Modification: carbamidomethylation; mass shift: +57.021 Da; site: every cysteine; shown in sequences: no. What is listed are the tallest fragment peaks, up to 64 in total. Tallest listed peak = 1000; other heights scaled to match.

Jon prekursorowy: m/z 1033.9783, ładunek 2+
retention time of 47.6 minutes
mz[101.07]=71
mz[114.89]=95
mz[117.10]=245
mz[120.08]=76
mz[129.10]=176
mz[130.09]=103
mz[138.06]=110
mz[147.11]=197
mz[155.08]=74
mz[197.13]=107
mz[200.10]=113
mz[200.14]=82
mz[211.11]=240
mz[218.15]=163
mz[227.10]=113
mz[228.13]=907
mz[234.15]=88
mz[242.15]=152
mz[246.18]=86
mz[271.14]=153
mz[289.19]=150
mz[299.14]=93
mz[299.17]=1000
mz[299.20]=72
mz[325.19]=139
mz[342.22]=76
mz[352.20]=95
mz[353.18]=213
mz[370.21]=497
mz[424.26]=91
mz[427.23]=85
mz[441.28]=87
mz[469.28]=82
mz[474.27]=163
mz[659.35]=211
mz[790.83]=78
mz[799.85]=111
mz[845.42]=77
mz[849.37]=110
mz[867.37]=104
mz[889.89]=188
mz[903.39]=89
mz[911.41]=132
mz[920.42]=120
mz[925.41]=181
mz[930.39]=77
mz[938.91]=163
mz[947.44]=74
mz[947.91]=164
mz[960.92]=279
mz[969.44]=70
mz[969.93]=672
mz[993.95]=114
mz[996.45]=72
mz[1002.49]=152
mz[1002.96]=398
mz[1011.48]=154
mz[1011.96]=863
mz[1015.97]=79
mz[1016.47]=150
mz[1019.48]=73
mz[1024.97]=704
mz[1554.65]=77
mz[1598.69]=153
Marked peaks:
| m/z | ion |
|---|---|
| 147.11 | y1 +K |
| 218.15 | y2 +A |
| 289.19 | y3 +A |
| 474.27 | y5 +GQ |
| 659.35 | y7 +GQ |
| 845.42 | y9 +GE |
| 1598.69 | y16 |
| 799.85 | y16++ |
| 849.37 | y17++ +V |
| 920.42 | y19++ +AA |
| 228.13 | b2 +VQ |
| 299.17 | b3 +A |
| 370.21 | b4 +A |
| 469.28 | b5 +V |
| 129.10 | y1-H2O |
| 130.09 | y1-NH3 |
| 790.83 | y16-H2O++ |
| 911.41 | y19-H2O++ |
| 211.11 | b2-NH3 |
| 352.20 | b4-H2O |
| 353.18 | b4-NH3 |
| 200.14 | a2 |
| 342.22 | a4 |
| 441.28 | a5 |
| 1024.97 | p-H2O++ |
| 155.08 | int GP |
| 200.10 | int QA |
| 242.15 | int AAV |
| 271.14 | int QAA |
| 325.19 | int AVGP |
| 101.07 | Imm-Q |
Proposed peptide: VQAAVGPMTESLGEGQGQAAK and a calcium ion in place of two protons (+37.947 Da), position not fixed by the fragments 90%
Observed mass: 2065.942 Da

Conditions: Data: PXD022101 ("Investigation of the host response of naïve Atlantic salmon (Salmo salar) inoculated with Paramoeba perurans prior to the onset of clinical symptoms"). Sample species: Salmo salar. Serum diluted in Tris/SDS buffer, reduced with DTT, FASP clean-up, iodoacetamide alkylation, trypsin digestion, C18 StageTip desalting; 60 min C18 nanoLC gradient, Q Exactive data-dependent top-12 HCD, label-free. Sample details: material: blood serum. Enzyme: trypsin. Data were collected with HCD fragmentation on Q Exactive.